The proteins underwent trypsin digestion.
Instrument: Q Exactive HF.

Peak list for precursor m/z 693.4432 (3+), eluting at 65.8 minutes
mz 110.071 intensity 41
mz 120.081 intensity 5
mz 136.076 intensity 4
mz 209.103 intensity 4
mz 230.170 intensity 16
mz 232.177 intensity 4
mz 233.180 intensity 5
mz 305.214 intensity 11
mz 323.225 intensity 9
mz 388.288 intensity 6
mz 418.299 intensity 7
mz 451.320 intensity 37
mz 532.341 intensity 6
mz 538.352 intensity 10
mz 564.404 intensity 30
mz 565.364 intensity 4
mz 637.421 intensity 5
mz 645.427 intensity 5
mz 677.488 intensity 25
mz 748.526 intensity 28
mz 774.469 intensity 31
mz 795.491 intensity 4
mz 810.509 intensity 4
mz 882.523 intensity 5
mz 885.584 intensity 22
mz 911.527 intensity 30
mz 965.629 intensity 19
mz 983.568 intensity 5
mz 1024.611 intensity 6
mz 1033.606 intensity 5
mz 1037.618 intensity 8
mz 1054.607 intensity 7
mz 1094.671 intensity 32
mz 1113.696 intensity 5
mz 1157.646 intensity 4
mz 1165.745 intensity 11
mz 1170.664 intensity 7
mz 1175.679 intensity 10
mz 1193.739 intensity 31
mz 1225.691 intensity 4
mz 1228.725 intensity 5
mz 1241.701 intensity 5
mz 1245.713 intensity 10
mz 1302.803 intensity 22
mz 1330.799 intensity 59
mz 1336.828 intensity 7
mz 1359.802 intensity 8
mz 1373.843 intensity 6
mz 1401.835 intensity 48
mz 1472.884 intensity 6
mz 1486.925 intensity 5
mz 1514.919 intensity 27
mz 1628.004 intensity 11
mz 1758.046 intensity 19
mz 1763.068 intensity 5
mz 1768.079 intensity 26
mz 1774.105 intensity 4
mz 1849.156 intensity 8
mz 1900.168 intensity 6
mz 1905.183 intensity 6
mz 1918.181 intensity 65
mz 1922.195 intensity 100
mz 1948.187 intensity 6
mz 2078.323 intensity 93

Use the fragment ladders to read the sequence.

A neutral mass of 2077.308 Da follows from the precursor at m/z 693.4432 with charge 3+.

The y-ion series, read from the C-terminus, with a start of 19.018 (water plus a proton):
y1 451.320: +432.302 = K(+304.21)
y2 564.404: +113.084 = L/I
y3 677.488: +113.084 = L/I
y4 748.526: +71.038 = A
y5 885.584: +137.058 = H
y7 1113.696: +228.112 = a gap that fits D + L/I, or E + V, or M + P (order open)
y8 1228.725: +115.029 = D
Intact peptide (MH+) less the final y ion: 849.59 = a gap that fits K(+304.21) + L/I, after taking off the terminal +304.21 (order open)

b ladder, starting at 1.007 for a proton, read from the N-terminus:
b1 418.299: +417.292 = L/I with the terminal +304.21
b3 965.629: +547.330 = a gap that fits D + K(+304.21) (order open)
b4 1094.671: +129.042 = E
b5 1193.739: +99.068 = V
b6 1330.799: +137.060 = H
b7 1401.835: +71.036 = A
b8 1514.919: +113.084 = L/I
b9 1628.004: +113.085 = L/I
How far from the last b ion to MH+ minus water? 432.30 = K(+304.21)

The complement of y 1228.725 lies 432.30 from b 418.299: K(+304.21)

The match is (tmtpro)-LK(tmtpro)DEVHAILK(tmtpro) (calculated mass 2077.308 Da). These steps cannot tell L from I.

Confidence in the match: 99%
Peak labels: imm H at 110.07, whole tag at 305.21, b1 at 418.30, y1 at 451.32, y2 at 564.40, y3 at 677.49, y4 at 748.53, y5 at 885.58, b3 at 965.63, b4 at 1094.67, y7 at 1113.70, a5 at 1165.75, b5 at 1193.74, y8 at 1228.73, a6 at 1302.80, b6 at 1330.80, a7 at 1373.84, b7 at 1401.84, a8 at 1486.93, b8 at 1514.92, b9 at 1628.00, precursor at 2078.32